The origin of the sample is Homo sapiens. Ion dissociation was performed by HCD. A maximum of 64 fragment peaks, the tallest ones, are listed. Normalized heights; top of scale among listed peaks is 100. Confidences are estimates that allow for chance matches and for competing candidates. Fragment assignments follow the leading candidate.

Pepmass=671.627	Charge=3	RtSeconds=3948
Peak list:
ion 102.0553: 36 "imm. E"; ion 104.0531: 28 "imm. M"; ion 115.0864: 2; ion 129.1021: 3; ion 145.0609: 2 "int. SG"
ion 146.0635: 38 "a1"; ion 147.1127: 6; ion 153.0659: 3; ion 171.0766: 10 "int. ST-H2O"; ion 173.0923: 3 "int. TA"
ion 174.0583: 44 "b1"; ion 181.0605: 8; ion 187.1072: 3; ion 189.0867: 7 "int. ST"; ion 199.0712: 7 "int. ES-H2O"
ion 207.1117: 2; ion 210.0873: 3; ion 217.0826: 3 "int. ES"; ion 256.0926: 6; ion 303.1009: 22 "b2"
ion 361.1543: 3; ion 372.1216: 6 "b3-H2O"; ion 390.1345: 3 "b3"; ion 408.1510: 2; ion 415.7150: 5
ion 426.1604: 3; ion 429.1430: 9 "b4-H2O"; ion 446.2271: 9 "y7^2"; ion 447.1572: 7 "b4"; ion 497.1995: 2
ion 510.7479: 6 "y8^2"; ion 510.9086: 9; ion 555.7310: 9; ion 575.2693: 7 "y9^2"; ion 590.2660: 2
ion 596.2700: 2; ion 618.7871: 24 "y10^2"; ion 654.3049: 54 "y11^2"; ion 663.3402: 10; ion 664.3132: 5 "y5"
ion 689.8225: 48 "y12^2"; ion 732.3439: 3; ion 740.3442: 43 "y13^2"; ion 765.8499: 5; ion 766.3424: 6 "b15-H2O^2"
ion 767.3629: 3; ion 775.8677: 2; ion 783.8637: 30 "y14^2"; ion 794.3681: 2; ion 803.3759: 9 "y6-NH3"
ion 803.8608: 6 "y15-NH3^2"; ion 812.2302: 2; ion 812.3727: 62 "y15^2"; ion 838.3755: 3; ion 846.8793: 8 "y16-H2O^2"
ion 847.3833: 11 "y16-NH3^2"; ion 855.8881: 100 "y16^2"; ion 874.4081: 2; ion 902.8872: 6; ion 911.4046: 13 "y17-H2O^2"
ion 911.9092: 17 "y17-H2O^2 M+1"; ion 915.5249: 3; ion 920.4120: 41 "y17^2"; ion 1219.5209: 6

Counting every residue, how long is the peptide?
Peptide length = 18 residues.

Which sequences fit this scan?
1. (+42.01)-MESGSTAASEEARSLREC(+57.02) 0.99

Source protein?
cAMP-dependent protein kinase type I-alpha regulatory subunit (PRKAR1A, P10644), residues 1 to 18.

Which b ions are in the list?
b1, b2, b3 and b4.